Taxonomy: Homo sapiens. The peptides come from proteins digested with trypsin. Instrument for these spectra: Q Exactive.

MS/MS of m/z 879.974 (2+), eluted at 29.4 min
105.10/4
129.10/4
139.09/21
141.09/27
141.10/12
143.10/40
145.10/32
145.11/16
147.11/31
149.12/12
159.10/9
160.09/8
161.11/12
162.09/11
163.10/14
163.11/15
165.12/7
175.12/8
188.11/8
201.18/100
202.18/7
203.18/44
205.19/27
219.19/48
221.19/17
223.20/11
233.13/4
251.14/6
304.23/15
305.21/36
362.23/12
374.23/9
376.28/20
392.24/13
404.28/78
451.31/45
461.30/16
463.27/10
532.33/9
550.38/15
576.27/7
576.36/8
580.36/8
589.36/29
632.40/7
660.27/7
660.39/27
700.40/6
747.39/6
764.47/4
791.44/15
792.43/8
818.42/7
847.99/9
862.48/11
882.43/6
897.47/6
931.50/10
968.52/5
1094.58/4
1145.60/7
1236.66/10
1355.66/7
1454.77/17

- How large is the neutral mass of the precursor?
  First m/z − 1.00728, then × 2: 1757.933 Da.

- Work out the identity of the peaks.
  intact tag 305.21
a1+ 376.28
b1+ 404.28
y1+ 451.31
b2+ 461.30
y2+ 580.36
b3+ 589.36
a4+ 632.40
b4+ 660.39
b5+ 791.44
y4-H2O+ 792.43
b6+ 862.48
y5+ 897.47
b7-H2O+ 931.50
y6+ 968.52
y10+ 1355.66

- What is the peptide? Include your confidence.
  [iTRAQ8plex]-VGQAMASTEEK[iTRAQ8plex] (0.99)

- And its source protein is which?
  Dolichyl-diphosphooligosaccharide--protein glycosyltransferase subunit STT3A (STT3A, P46977), residues 555 to 565.

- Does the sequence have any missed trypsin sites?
  There are none.

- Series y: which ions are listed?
  y1, y2, y5, y6 and y10.